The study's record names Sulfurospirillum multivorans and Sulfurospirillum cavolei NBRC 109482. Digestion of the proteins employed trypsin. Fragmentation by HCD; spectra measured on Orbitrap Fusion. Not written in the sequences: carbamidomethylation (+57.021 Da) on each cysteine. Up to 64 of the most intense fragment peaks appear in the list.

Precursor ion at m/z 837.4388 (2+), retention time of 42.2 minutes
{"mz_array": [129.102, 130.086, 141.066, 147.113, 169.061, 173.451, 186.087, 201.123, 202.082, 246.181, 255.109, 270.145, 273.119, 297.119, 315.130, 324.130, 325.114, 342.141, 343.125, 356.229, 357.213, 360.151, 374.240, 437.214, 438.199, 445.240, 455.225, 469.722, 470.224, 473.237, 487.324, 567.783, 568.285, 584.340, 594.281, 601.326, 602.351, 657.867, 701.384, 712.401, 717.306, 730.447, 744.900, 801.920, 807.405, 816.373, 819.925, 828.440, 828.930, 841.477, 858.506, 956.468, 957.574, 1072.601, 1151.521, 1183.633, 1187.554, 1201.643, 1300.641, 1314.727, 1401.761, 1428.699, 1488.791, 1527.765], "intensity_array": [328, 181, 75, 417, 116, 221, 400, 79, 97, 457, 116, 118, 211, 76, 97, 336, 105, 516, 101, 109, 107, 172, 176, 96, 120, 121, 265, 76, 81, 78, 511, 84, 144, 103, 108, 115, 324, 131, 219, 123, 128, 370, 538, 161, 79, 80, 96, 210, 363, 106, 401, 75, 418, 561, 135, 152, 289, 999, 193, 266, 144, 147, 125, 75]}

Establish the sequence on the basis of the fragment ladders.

The precursor is at m/z 837.4388, its charge is 2+, and its neutral mass is 1672.863 Da.

y series read C-terminus first; origin at water plus a proton (19.018):
y1 147.113: +128.095 = K
y2 246.181: +99.068 = V
y3 374.240: +128.059 = Q
y4 487.324: +113.084 = L/I
y5 602.351: +115.027 = D
y6 730.447: +128.096 = K
y7 858.506: +128.059 = Q
y8 957.574: +99.068 = V
y9 1072.601: +115.027 = D
y10 1201.643: +129.042 = E
y11 1314.727: +113.084 = L/I
y12 1401.761: +87.034 = S
y13 1488.791: +87.030 = S
Final y -> MH+: 185.08 = a gap (could be A + N, or G + Q, in either order)

b series (read from the N-terminus; start 1.007, a proton):
b2 186.087: +185.080 = a gap (could be A + N, or G + Q, in either order)
b3 273.119: +87.032 = S
b4 360.151: +87.032 = S
b5 473.237: +113.086 = L/I
b7 717.306: +244.069 = a gap (could be D + E, or M(+15.99) + P, in either order)
b8 816.373: +99.067 = V
b? 1187.554: +371.181 = a gap of unknown composition
b? 1300.641: +113.087 = L/I
b? 1428.699: +128.058 = Q
b? 1527.765: +99.066 = V
What remains between the final b ion and the whole peptide (MH+, less water)? 128.09 = K

Together the steps give [185.080 Da]SSLEDVQKDLQVK, with each open stretch written as its mass. Leu and Ile weigh the same, so both are written L.

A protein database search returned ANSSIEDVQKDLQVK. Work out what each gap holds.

185.080 Da is AN, whose residues add up to 185.080.
Calculated mass 1672.863 Da; observed 1672.863 Da.

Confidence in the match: almost certain
Fragment annotation: y1-H2O = 129.102, y1-NH3 = 130.086, y1 = 147.113, b2-NH3 = 169.061, b2 = 186.087, internal-SI = 201.123, internal-NS = 202.082, y2 = 246.181, b3-H2O = 255.109, b3 = 273.119, b4-H2O = 342.141, b4-NH3 = 343.125, y3-H2O = 356.229, y3-NH3 = 357.213, b4 = 360.151, y3 = 374.240, a5 = 445.240, b5-H2O = 455.225, b5 = 473.237, y4 = 487.324, y5-H2O = 584.340, b11^2 = 594.281, y10^2 = 601.326, y5 = 602.351, y11^2 = 657.867, y12^2 = 701.384, b7 = 717.306, y6 = 730.447, y13^2 = 744.900, y14^2 = 801.920, b8 = 816.373, parent-H2O^2 = 828.440, parent-NH3^2 = 828.930, y7-NH3 = 841.477, y7 = 858.506, y8 = 957.574, y9 = 1072.601, y10-H2O = 1183.633, b11 = 1187.554, y10 = 1201.643, b12 = 1300.641, y11 = 1314.727, y12 = 1401.761, b13 = 1428.699, y13 = 1488.791, b14 = 1527.765